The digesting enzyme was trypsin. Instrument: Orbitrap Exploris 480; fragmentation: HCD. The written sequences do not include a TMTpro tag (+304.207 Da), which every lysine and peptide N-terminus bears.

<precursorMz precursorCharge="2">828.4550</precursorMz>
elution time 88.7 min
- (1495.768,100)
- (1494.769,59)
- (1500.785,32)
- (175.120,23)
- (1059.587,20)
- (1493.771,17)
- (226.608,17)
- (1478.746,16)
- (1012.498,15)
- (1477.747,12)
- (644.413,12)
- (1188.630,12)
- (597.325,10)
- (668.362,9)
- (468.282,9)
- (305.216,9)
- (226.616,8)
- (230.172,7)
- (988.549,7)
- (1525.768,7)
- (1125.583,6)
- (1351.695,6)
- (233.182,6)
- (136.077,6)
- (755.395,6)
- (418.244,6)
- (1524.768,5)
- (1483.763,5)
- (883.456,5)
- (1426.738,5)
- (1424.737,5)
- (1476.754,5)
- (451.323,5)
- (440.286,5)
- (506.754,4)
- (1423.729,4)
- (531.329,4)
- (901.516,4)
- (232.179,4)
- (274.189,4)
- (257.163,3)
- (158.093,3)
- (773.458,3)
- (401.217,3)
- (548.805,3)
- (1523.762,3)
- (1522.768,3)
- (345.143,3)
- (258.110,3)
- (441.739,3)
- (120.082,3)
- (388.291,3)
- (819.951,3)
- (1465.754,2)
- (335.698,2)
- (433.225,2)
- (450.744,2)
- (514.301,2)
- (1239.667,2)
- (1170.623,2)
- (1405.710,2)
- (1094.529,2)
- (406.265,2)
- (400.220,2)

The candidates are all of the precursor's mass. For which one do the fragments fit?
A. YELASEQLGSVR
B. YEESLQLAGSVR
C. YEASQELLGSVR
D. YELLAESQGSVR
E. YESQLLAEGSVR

Answer: C (YEASQELLGSVR). Ion matches (b and y): 9 for A, 7 for B, 17 for C, 7 for D and 7 for E.

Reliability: 99%
Peak assignments: 175.12 y1, 274.19 y2, 418.24 y4, 531.33 y5, 644.41 y6, 773.46 y7, 901.52 y8, 988.55 y9, 1059.59 y10, 1188.63 y11, 468.28 b1, 597.33 b2, 668.36 b3, 755.40 b4, 883.46 b5, 1012.50 b6, 1125.58 b7, 158.09 y1-NH3, 257.16 y2-NH3, 401.22 y4-NH3, 514.30 y5-NH3, 1170.62 y11-H2O, 440.29 a1, 345.14 internal-SQE, 136.08 imm Y, 305.22 whole tag